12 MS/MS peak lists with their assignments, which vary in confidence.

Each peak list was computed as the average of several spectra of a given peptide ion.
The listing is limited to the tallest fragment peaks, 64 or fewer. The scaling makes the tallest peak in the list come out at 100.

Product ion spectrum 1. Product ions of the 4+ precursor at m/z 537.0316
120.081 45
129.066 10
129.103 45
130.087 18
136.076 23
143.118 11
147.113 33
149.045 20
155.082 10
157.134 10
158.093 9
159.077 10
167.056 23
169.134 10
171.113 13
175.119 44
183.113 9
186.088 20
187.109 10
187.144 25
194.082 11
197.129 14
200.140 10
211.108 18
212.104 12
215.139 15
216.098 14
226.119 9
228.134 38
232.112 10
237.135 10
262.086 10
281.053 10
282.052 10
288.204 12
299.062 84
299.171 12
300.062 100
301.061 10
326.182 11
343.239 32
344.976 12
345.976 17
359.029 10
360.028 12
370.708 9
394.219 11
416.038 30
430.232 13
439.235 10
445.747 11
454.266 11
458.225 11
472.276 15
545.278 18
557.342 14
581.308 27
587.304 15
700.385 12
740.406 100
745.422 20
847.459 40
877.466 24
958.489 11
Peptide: LSQEAQDVIGQVHPQTAPAR
Chance of being right: 90%
Calculated monoisotopic mass: 2144.0974 Da
Protein match: Arginine N-succinyltransferase (astA, P0AE37)
Organism: Escherichia coli
Ion assignments: 175.119 = y1+ +R | 740.406 = y7+ | 370.708 = y7++ | 877.466 = y8+ +H | 439.235 = y8++ | 326.182 = y9+++ +V | 581.308 = y11++ +GQ | 458.225 = b4+ | 158.093 = y1-NH3+ | 430.232 = y8-H2O++ | 183.113 = b2-H2O+ | 299.171 = int(IGQ)

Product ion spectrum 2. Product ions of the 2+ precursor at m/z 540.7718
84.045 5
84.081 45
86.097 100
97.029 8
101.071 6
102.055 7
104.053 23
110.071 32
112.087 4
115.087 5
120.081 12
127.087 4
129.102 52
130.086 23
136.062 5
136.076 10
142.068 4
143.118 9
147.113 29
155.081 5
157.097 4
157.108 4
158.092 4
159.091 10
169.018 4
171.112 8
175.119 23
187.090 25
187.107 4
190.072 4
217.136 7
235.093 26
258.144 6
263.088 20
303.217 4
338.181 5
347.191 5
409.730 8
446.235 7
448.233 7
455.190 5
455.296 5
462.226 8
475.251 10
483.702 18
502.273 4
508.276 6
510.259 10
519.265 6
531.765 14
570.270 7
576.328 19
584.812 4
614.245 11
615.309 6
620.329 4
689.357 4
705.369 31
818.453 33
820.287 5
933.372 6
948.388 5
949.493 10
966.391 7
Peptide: MMIEKC[Carbamidomethyl]IR
Chance of being right: 99%
Calculated monoisotopic mass: 1079.5290 Da
Protein match: Pyruvate kinase I (pykF, P0AD61)
Organism: Escherichia coli
Ion assignments: 175.119 = y1+ +R | 448.233 = y3+ +C[Carbamidomethyl]I | 576.328 = y4+ +K | 705.369 = y5+ +E | 818.453 = y6+ +I | 409.730 = y6++ | 949.493 = y7+ +M | 475.251 = y7++ | 263.088 = b2+ +MM | 157.108 = y1-H2O+ | 158.092 = y1-NH3+ | 235.093 = a2+ | 531.765 = precursor-H2O++ | 258.144 = int(EK) | 502.273 = int(MIEK) | 84.045 = E-H2O immonium | 84.081 = K-NH3 immonium | 86.097 = L/I immonium | 102.055 = E immonium | 104.053 = M immonium | 112.087 = R-NH3 immonium

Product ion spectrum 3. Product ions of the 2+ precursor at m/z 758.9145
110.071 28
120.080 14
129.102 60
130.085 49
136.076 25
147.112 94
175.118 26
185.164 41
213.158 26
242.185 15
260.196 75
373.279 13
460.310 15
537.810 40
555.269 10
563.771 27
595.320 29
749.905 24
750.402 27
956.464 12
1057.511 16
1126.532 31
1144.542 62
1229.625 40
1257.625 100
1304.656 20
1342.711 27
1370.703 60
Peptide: LVDDDRELTSLLK
Chance of being right: 99%
Calculated monoisotopic mass: 1515.8144 Da
Protein match: Transcriptional regulatory protein CpxR (cpxR, P0AE88)
Organism: Escherichia coli
Ion assignments: 147.112 = y1+ +K | 260.196 = y2+ +L | 373.279 = y3+ +L | 460.310 = y4+ +S | 537.810 = y9++ | 595.320 = y10++ +D | 1304.656 = y11+ +D | 213.158 = b2+ +LV | 956.464 = b8+ | 1057.511 = b9+ +T | 1144.542 = b10+ +S | 1257.625 = b11+ +L | 1370.703 = b12+ +L | 129.102 = y1-H2O+ | 130.085 = y1-NH3+ | 242.185 = y2-H2O+ | 1126.532 = b10-H2O+ | 563.771 = b10-H2O++ | 185.164 = a2+ | 1229.625 = a11+ | 1342.711 = a12+ | 749.905 = precursor-H2O++ | 750.402 = precursor-NH3++

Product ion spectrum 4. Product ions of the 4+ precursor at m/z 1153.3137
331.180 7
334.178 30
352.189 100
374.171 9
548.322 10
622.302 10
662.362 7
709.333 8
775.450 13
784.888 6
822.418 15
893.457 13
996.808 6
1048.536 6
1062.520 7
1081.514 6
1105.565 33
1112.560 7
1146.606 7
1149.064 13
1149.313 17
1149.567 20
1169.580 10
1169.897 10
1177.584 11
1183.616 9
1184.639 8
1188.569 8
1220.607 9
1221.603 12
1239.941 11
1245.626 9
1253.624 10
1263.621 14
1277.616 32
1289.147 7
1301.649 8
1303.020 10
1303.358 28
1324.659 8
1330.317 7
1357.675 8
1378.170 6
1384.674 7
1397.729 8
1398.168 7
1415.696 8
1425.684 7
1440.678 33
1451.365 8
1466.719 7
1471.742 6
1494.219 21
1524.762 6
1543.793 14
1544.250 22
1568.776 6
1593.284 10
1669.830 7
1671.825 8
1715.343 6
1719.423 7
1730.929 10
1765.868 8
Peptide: MKAQYSIAGMTSGVVVGTDHAAEAITGFFTKYGDGGTDINPLYR
Chance of being right: 99%
Calculated monoisotopic mass: 4609.2257 Da
Protein match: NH(3)-dependent NAD(+) synthetase (nadE, P18843)
Organism: Escherichia coli
Ion assignments: 548.322 = y4+ | 662.362 = y5+ +N | 775.450 = y6+ +I | 1048.536 = y9+ +GTD | 1105.565 = y10+ +G | 1220.607 = y11+ +D | 1277.616 = y12+ +G | 1440.678 = y13+ +Y | 1568.776 = y14+ +K | 784.888 = y14++ | 1669.830 = y15+ +T | 1253.624 = y23++ | 1289.147 = y24++ +A | 1357.675 = y25++ +H | 1494.219 = y28++ +GTD | 1593.284 = y30++ +VV | 1062.520 = y30+++ | 1239.941 = y36+++ | 1263.621 = y37+++ +A | 1330.317 = y39+++ +SI | 1384.674 = y40+++ +Y | 331.180 = b3+ +MKA | 622.302 = b5+ +QY | 709.333 = b6+ +S | 822.418 = b7+ +I | 893.457 = b8+ +A | 1081.514 = b10+ +GM | 1425.684 = b14+ | 1524.762 = b15+ +V | 1188.569 = b24++ | 1149.064 = precursor-NH3++++ | 1149.313 = precursor-NH3++++ isotope | 1149.567 = precursor-NH3++++ 2nd isotope | 1221.603 = y11+ isotope

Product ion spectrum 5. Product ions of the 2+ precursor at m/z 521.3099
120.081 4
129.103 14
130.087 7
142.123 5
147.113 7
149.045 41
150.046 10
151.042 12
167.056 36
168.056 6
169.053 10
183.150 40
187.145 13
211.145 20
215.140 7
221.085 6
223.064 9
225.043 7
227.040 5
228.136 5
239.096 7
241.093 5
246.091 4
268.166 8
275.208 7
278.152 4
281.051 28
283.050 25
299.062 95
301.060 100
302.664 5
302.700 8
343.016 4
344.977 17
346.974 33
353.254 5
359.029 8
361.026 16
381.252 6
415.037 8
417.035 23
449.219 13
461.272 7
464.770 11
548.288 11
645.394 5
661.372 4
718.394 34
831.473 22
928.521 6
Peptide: LPLGLVGNMK
Chance of being right: 99%
Calculated monoisotopic mass: 1040.6052 Da
Ion assignments: 147.113 = y1+ +K | 278.152 = y2+ +M | 449.219 = y4+ +GN | 548.288 = y5+ +V | 661.372 = y6+ +L | 718.394 = y7+ +G | 831.473 = y8+ +L | 464.770 = y9++ +P | 211.145 = b2+ +LP | 381.252 = b4+ +LG | 129.103 = y1-H2O+ | 130.087 = y1-NH3+ | 183.150 = a2+ | 353.254 = a4+ | 268.166 = int(PLG)

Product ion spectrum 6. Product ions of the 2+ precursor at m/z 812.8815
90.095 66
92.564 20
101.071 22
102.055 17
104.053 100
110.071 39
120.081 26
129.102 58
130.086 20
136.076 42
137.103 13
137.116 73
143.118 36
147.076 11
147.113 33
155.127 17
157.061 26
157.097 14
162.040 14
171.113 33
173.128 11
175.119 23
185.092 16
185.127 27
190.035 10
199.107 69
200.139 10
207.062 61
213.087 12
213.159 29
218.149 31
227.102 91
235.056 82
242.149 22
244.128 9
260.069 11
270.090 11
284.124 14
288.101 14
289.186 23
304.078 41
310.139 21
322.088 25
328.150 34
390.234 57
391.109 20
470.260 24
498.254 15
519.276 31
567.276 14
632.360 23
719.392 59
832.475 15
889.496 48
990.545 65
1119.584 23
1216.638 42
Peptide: MCSSPETGLSLETAAK
Chance of being right: 99%
Calculated monoisotopic mass: 1623.7484 Da
Protein match: Ribonuclease I (rna, P21338)
Organism: Escherichia coli
Ion assignments: 147.113 = y1+ +K | 218.149 = y2+ +A | 289.186 = y3+ +A | 390.234 = y4+ +T | 519.276 = y5+ +E | 632.360 = y6+ +L | 719.392 = y7+ +S | 832.475 = y8+ +L | 889.496 = y9+ +G | 990.545 = y10+ +T | 1119.584 = y11+ +E | 1216.638 = y12+ +P | 235.056 = b2+ +MC | 322.088 = b3+ +S | 129.102 = y1-H2O+ | 130.086 = y1-NH3+ | 200.139 = y2-H2O+ | 304.078 = b3-H2O+ | 391.109 = b4-H2O+ | 207.062 = a2+ | 143.118 = int(GL-CO) | 157.097 = int(SP-CO) | 171.113 = int(GL) | 185.092 = int(SP) | 199.107 = int(PE-CO) | 227.102 = int(PE) | 244.128 = int(TAA) | 310.139 = int(PET-H2O) | 328.150 = int(PET) | 498.254 = int(PETGL) | 102.055 = E immonium | 104.053 = M immonium

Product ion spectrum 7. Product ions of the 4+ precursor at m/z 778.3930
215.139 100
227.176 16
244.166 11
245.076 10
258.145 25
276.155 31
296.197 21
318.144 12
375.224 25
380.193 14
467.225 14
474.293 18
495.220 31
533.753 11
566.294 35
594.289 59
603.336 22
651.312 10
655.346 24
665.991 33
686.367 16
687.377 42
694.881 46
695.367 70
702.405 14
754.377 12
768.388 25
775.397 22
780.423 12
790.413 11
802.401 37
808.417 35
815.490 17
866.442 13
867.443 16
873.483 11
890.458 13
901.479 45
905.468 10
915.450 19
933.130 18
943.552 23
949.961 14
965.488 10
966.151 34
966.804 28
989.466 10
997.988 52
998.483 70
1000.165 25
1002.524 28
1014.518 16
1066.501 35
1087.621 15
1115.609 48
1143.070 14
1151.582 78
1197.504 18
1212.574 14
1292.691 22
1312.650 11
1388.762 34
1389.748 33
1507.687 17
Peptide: LTVDELHPPIPGYEC[Carbamidomethyl]PPN[Deamidated]HQLVEVVEK
Chance of being right: 99%
Calculated monoisotopic mass: 3109.5430 Da
Protein match: Acetylornithine deacetylase (argE, P23908)
Organism: Escherichia coli
Ion assignments: 276.155 = y2+ +EK | 375.224 = y3+ +V | 474.293 = y4+ +V | 603.336 = y5+ +E | 702.405 = y6+ +V | 815.490 = y7+ +L | 943.552 = y8+ +Q | 1292.691 = y11+ +PN[Deamidated]H | 1389.748 = y12+ +P | 695.367 = y12++ | 775.397 = y13++ +C[Carbamidomethyl] | 949.961 = y16++ +GYE | 998.483 = y17++ +P | 665.991 = y17+++ | 768.388 = y20+++ +PPI | 933.130 = y24+++ | 966.151 = y25+++ +V | 215.139 = b2+ +LT | 808.417 = b7+ | 905.468 = b8+ +P | 1002.524 = b9+ +P | 1115.609 = b10+ +I | 258.145 = y2-H2O+ | 686.367 = y12-H2O++ | 989.466 = y17-H2O++ | 1143.070 = y20-H2O++ | 296.197 = b3-H2O+ | 790.413 = b7-H2O+ | 780.423 = a7+ | 1087.621 = a10+ | 245.076 = int(DE) | 318.144 = int(PGY) | 380.193 = int(ELH) | 495.220 = int(DELH)

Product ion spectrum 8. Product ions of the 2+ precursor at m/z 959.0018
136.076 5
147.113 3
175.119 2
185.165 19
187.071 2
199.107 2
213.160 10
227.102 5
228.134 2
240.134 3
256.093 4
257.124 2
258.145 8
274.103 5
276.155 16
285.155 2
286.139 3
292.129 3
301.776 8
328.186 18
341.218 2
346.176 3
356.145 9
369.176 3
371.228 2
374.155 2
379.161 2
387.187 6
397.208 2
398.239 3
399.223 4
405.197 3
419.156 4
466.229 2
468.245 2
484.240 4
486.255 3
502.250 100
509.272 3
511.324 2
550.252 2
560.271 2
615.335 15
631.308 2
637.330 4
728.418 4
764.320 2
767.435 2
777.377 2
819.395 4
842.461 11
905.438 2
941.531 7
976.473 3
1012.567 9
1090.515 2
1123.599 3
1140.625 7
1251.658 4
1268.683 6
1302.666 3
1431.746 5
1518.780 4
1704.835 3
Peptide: LVDASYQQAVNLLPEEK
Chance of being right: 99%
Calculated monoisotopic mass: 1915.9891 Da
Protein match: Uncharacterized protein YjbR (yjbR, P0AF50)
Organism: Escherichia coli
Ion assignments: 147.113 = y1+ +K | 276.155 = y2+ +E | 405.197 = y3+ +E | 502.250 = y4+ +P | 615.335 = y5+ +L | 728.418 = y6+ +L | 842.461 = y7+ +N | 941.531 = y8+ +V | 1012.567 = y9+ +A | 1140.625 = y10+ +Q | 1268.683 = y11+ +Q | 1431.746 = y12+ +Y | 1518.780 = y13+ +S | 1704.835 = y15+ +DA | 213.160 = b2+ +LV | 328.186 = b3+ +D | 399.223 = b4+ +A | 486.255 = b5+ +S | 777.377 = b7+ +YQ | 905.438 = b8+ +Q | 976.473 = b9+ +A | 1302.666 = b12+ +VNL | 258.145 = y2-H2O+ | 387.187 = y3-H2O+ | 484.240 = y4-H2O+ | 1123.599 = y10-NH3+ | 1251.658 = y11-NH3+ | 468.245 = b5-H2O+ | 631.308 = b6-H2O+ | 185.165 = a2+ | 371.228 = a4+ | 187.071 = int(DA) | 199.107 = int(PE-CO) | 227.102 = int(PE) | 228.134 = int(NL) | 256.093 = int(DAS-H2O) | 257.124 = int(QQ) | 274.103 = int(DAS) | 285.155 = int(AVN) | 286.139 = int(VDA) | 292.129 = int(YQ) | 341.218 = int(NLL) | 356.145 = int(PEE) | 379.161 = int(SYQ) | 398.239 = int(AVNL) | 136.076 = Y immonium

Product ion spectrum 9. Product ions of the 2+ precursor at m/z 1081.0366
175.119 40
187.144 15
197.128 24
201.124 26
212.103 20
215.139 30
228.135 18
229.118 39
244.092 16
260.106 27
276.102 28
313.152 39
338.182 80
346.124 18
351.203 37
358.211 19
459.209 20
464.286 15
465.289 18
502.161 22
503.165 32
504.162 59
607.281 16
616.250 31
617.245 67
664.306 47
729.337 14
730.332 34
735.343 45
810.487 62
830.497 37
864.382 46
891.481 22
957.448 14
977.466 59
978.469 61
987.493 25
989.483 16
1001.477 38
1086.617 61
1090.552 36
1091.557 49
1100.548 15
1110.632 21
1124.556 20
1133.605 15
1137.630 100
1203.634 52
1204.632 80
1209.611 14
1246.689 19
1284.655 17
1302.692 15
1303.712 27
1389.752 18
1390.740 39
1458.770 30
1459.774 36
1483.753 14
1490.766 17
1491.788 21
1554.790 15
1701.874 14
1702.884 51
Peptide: LTEDPN[Deamidated]TSVLLLEAGGPDYR
Chance of being right: 99%
Calculated monoisotopic mass: 2160.0586 Da
Protein match: Oxygen-dependent choline dehydrogenase (betA, P17444)
Organism: Escherichia coli
Ion assignments: 175.119 = y1+ +R | 338.182 = y2+ +Y | 607.281 = y5+ +GPD | 664.306 = y6+ +G | 735.343 = y7+ +A | 864.382 = y8+ +E | 977.466 = y9+ +L | 1090.552 = y10+ +L | 1203.634 = y11+ +L | 1302.692 = y12+ +V | 1389.752 = y13+ +S | 1490.766 = y14+ +T | 1702.884 = y16+ +PN[Deamidated] | 215.139 = b2+ +LT | 459.209 = b4+ +ED | 1554.790 = b15+ | 197.128 = b2-H2O+ | 187.144 = a2+ | 212.103 = int(GGP) | 346.124 = int(TED) | 978.469 = y9+ isotope | 1091.557 = y10+ isotope | 1491.788 = y14+ isotope

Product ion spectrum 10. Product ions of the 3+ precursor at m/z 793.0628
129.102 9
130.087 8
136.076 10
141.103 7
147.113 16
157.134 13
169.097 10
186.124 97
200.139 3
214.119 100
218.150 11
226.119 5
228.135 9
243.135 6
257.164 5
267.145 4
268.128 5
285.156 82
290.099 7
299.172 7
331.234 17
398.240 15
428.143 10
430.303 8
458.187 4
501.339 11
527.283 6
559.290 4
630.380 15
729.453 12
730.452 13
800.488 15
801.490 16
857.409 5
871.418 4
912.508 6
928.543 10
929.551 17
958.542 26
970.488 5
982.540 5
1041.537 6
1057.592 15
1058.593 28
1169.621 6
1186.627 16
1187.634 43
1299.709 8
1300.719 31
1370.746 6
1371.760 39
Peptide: LM[Oxidation]DN[Deamidated]M[Oxidation]RNVALEEQAVEAVLAK
Chance of being right: 55%
Other contenders: LM[Oxidation]DNM[Oxidation]RN[Deamidated]VALEEQAVEAVLAK, probability 45%
Protein match: Trigger factor (tig, P0A850)
Organism: Escherichia coli
Ion assignments (top candidate): 147.113 = y1+ +K | 218.150 = y2+ +A | 331.234 = y3+ +L | 430.303 = y4+ +V | 501.339 = y5+ +A | 630.380 = y6+ +E | 729.453 = y7+ +V | 800.488 = y8+ +A | 928.543 = y9+ +Q | 1057.592 = y10+ +E | 1186.627 = y11+ +E | 1299.709 = y12+ +L | 1370.746 = y13+ +A | 129.102 = y1-H2O+ | 130.087 = y1-NH3+ | 200.139 = y2-H2O+ | 1169.621 = y11-NH3+ | 285.156 = int(NVA) | 299.172 = int(QAV) | 398.240 = int(NVAL) | 458.187 = int(EEQA)

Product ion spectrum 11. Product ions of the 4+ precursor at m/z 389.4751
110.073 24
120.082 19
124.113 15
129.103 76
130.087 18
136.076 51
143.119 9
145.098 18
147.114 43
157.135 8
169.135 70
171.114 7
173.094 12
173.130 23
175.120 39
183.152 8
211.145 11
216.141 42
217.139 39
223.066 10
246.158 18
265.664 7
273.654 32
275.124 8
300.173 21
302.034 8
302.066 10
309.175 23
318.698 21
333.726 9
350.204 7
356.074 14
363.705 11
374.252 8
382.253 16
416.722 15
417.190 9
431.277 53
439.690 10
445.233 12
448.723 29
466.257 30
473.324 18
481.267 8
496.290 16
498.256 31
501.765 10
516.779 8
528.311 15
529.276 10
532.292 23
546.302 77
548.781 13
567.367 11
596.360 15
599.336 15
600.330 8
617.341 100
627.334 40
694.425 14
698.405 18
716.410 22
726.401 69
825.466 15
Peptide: LMERPIVVAN[Deamidated]GKAR
Chance of being right: 95%
Calculated monoisotopic mass: 1553.8712 Da
Protein match: Uncharacterized protein YfgD (yfgD, P76569)
Organism: Escherichia coli
Ion assignments: 175.120 = y1+ +R | 246.158 = y2+ +A | 374.252 = y3+ +K | 431.277 = y4+ +G | 216.141 = y4++ | 546.302 = y5+ +N[Deamidated] | 273.654 = y5++ | 617.341 = y6+ +A | 309.175 = y6++ | 716.410 = y7+ +V | 481.267 = y13+++ | 627.334 = b5+ | 529.276 = y5-NH3+ | 496.290 = b9-H2O++ | 217.139 = a2+ | 599.336 = a5+ | 417.190 = int(MER) | 600.330 = a5+ isotope

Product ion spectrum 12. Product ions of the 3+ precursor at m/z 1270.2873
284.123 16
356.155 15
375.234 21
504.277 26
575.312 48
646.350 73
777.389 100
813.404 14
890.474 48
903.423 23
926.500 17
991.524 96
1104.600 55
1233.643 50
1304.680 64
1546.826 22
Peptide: LLPSGNTFIADTYVNDEPDAEELAEITLMAAETVR
Chance of being right: 90%
Calculated monoisotopic mass: 3807.8401 Da
Protein match: NADP-dependent malic enzyme (maeB, P76558)
Organism: Escherichia coli
Ion assignments: 375.234 = y3+ +TVR | 504.277 = y4+ +E | 575.312 = y5+ +A | 646.350 = y6+ +A | 777.389 = y7+ +M | 890.474 = y8+ +L | 991.524 = y9+ +T | 1104.600 = y10+ +I | 1233.643 = y11+ +E | 1304.680 = y12+ +A | 1546.826 = y14+ +EL | 813.404 = b8-NH3+ | 926.500 = b9-NH3+ | 284.123 = int(PDA) | 356.155 = int(PSGN)

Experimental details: Material from Escherichia coli was analysed. Fragmentation used: HCD.